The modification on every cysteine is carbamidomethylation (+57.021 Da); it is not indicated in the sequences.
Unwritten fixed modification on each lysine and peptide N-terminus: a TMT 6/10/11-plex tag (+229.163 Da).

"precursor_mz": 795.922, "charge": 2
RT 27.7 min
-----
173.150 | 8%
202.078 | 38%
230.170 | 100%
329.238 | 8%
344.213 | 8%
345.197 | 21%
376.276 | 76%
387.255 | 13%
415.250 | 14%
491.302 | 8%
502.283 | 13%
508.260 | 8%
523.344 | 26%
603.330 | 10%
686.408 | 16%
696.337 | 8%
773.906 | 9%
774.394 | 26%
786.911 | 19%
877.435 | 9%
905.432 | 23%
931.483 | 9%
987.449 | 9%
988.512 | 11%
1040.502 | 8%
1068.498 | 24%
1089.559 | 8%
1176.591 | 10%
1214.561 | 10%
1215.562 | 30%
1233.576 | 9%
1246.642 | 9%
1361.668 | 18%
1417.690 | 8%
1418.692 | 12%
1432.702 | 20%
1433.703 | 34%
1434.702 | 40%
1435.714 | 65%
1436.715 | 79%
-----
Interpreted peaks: 376.28 is y1, 523.34 is y2, 686.41 is y3, 931.48 is y5, 988.51 is y6, 1089.56 is y7, 1176.59 is y8, 344.21 is b2, 415.25 is b3, 502.28 is b4, 603.33 is b5, 774.39 is b7, 905.43 is b8, 1068.50 is b9, 1215.56 is b10, 387.26 is a3, 877.44 is a8, 1040.50 is a9, 786.91 is prec-H2O^2, 230.17 is intact tag
Ranked matches:
1) GGASTGNMYFK [firm, 99%]
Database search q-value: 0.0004; Observed mass: 1589.829 Da; Order not shown by the fragments: G1-G2

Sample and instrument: The sample was taken from Chryseobacterium sp. P567. Experimental condition: strain: WX1; material: cells; time: 24 h; medium: doxycycline degradation medium. Enzyme: trypsin. Acquisition: HCD on Orbitrap Exploris 480.